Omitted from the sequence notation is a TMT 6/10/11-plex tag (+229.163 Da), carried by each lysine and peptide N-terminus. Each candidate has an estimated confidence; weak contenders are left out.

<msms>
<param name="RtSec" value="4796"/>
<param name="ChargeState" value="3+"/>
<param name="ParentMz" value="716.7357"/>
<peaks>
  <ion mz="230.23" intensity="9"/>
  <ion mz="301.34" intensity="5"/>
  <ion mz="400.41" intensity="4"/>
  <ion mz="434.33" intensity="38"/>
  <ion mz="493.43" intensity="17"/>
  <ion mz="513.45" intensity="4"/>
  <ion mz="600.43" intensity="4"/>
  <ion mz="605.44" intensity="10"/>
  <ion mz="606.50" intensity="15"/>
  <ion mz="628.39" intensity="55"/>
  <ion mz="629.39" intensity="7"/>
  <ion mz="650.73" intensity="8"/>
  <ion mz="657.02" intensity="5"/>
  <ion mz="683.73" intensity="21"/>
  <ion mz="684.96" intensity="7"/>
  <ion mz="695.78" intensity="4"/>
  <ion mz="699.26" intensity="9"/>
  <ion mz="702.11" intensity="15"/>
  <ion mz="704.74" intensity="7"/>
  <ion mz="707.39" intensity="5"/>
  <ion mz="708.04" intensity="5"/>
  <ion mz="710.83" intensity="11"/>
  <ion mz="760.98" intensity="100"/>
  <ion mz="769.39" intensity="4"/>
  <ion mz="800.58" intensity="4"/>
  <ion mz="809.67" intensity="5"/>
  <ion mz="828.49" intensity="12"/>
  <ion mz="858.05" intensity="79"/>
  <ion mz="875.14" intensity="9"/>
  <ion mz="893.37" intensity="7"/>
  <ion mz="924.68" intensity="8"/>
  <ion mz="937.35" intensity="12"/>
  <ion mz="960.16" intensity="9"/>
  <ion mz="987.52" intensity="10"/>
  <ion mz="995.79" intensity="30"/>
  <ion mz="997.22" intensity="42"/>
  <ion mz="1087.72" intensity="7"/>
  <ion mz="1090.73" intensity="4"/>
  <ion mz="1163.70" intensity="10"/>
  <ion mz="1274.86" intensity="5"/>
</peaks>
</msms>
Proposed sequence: AVLDKPETLSSDASTR
Probability: 0.99
Modified residues: only the fixed ones
Precursor error: +0.6 ppm
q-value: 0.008
Protein's organism: Mus musculus
Precursor neutral mass: 2147.185 Da
Termini: one end was not made by the enzyme
Identified fragments:
301.34,b1
400.41,b2
434.33,y4
493.43,b5(2+)
513.45,b3
600.43,a4
606.50,b7(2+)
628.39,b4
629.39,b4 M+1
657.02,b8(2+)
710.83,p-18(3+)
760.98,y12(2+)
800.58,b11(2+)
809.67,y13-18(2+)
858.05,b12(2+)
875.14,y14(2+)
893.37,b13(2+)
924.68,y15(2+)
937.35,y9 or b14(2+)
987.52,b15(2+)
1163.70,y11

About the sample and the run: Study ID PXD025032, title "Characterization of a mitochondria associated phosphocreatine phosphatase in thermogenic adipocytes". The sample was prepared from Mus musculus. The protease used was trypsin. Measured on Orbitrap Fusion Lumos (CID). Fragment masses are of low resolution, good to about 0.5 m/z.